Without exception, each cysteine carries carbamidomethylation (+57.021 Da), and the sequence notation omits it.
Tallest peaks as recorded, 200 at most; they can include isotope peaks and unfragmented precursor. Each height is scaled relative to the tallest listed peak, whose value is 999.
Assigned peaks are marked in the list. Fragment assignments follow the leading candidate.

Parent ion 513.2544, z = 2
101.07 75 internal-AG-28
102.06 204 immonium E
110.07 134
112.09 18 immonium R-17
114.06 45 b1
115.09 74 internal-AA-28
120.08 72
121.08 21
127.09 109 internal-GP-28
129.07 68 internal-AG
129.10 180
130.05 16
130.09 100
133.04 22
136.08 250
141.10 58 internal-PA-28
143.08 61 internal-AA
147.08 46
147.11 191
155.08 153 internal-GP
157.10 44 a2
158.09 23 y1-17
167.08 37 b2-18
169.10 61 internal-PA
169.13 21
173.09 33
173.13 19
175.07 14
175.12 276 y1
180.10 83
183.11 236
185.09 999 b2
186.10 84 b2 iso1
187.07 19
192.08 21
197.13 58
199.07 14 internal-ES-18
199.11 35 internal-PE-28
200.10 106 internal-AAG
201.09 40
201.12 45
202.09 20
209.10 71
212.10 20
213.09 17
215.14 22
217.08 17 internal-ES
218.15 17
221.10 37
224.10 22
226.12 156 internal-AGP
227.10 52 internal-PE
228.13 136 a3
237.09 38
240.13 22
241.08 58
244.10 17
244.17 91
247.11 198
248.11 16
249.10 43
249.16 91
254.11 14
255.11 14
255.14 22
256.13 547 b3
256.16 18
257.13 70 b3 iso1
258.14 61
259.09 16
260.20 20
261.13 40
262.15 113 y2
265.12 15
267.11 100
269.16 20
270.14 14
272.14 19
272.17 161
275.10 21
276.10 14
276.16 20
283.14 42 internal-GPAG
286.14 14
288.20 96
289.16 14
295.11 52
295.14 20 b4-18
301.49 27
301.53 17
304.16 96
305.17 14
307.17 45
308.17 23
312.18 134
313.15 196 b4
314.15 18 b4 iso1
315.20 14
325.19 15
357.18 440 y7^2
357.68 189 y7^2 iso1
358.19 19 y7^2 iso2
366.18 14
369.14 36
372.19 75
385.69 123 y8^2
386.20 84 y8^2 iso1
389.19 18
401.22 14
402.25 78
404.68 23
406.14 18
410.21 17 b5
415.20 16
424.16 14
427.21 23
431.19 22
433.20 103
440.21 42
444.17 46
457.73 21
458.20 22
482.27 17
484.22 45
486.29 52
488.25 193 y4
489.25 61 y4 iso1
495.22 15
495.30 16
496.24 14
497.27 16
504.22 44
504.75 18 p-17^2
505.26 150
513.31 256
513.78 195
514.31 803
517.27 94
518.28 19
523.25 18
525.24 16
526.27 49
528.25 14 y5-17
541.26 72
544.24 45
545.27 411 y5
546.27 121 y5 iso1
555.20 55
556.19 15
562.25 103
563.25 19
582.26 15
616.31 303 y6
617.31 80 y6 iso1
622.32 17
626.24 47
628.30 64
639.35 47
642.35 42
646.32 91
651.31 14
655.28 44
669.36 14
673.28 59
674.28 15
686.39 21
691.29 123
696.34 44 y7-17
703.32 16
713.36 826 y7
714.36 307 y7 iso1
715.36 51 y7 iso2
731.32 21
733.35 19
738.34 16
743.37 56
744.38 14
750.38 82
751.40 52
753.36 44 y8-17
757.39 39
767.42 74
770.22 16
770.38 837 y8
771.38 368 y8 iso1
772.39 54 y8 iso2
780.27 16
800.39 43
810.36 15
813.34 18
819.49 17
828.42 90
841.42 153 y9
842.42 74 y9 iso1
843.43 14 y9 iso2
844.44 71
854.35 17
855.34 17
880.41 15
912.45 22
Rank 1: [+42.0106]-AAAGPAGPESR
Match confidence: almost certain
PTMs: acetylation on the N-terminus
Molecular formula: C42H68N14O16
Calculated mass: 1024.4938 Da
Precursor mass error: +0.5 ppm
Share of listed intensity explained: 53%
Bond coverage: 9 of 10
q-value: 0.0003
Measured neutral mass: 1024.494 Da
Stretches of unproven order: P8-E9

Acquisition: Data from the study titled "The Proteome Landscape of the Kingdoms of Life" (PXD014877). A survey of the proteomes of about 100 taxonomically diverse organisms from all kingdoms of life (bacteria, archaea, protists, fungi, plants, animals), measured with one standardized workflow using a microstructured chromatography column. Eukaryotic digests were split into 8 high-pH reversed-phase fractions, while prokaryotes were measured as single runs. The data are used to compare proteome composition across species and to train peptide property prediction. Experimental condition: organism: Gallus gallus; fraction: high-pH fraction 7. Proteins were proteolysed with trypsin. For these measurements the instrument was Q Exactive and fragmentation was done by HCD.